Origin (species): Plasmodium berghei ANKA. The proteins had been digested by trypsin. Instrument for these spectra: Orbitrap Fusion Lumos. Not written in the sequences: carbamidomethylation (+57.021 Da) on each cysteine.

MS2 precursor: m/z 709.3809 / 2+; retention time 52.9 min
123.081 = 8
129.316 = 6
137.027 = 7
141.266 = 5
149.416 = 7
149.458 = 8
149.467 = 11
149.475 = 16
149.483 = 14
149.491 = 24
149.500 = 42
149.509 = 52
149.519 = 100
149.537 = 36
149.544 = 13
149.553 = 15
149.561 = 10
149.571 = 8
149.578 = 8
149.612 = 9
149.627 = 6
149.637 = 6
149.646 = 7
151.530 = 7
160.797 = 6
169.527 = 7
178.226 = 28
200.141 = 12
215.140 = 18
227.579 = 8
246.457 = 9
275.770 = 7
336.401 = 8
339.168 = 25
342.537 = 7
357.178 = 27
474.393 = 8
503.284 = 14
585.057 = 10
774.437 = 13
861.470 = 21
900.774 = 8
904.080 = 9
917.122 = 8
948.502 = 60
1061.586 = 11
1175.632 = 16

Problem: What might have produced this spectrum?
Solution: ELNISSSAIEQVK
Estimated probability: 99%

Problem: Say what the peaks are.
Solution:
503.28 y4
774.44 y7
861.47 y8
948.50 y9
1061.59 y10
1175.63 y11
357.18 b3
339.17 b3-18
215.14 a2

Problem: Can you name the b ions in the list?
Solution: b3.